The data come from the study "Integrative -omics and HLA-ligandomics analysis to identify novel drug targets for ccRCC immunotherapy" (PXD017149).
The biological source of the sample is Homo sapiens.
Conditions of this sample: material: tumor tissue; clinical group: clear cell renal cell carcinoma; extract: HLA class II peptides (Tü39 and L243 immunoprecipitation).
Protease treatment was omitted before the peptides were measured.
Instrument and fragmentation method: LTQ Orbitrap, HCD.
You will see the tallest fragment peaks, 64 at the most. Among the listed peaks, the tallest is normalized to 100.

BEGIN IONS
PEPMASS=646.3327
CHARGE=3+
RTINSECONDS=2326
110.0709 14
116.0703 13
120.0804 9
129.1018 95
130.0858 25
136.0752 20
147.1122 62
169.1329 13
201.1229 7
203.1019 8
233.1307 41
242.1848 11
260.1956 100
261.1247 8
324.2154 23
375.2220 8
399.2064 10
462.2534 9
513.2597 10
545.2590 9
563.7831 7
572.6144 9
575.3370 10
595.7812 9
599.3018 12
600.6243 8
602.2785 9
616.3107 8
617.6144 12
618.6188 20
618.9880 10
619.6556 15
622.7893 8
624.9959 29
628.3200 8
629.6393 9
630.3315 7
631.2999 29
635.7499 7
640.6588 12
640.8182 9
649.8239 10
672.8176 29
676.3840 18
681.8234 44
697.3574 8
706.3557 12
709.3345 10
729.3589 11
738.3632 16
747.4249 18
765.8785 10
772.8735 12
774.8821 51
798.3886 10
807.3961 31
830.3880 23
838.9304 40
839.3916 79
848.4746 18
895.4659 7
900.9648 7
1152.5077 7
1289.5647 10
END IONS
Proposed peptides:
1. M[Oxidation]LKHRDYETATLSDIK	99%
Modified residues: oxidation on M1
Theoretical neutral mass: 1935.9724 Da
Precursor mass error: +2.0 ppm
Matched intensity: 74%
From protein: Alpha-actinin-4 (ACTN4, O43707)
Residues: 435-450
Protein's organism: Homo sapiens
Residues whose order the peaks leave open: R5-D6, Y7-E8
Assigned peaks: 147.11 is y1, 260.20 is y2, 375.22 is y3, 462.25 is y4, 575.34 is y5, 676.38 is y6, 747.42 is y7, 848.47 is y8, 706.36 is y12²⁺, 774.88 is y13²⁺, 838.93 is y14²⁺, 895.47 is y15²⁺, 261.12 is b2, 399.21 is b6²⁺, 545.26 is b8²⁺, 595.78 is b9²⁺, 631.30 is b10²⁺, 681.82 is b11²⁺, 738.36 is b12²⁺, 839.39 is b14²⁺, 129.10 is y1-H2O, 130.09 is y1-NH3, 242.18 is y2-H2O, 765.88 is y13-H2O²⁺, 622.79 is b10-NH3²⁺, 672.82 is b11-H2O²⁺, 729.36 is b12-H2O²⁺, 772.87 is b13-H2O²⁺, 830.39 is b14-H2O²⁺, 233.13 is a2, 625.00 is parent-CH4SO³⁺, 640.66 is parent-NH3³⁺, 201.12 is int LS, 110.07 is imm. H, 136.08 is imm. Y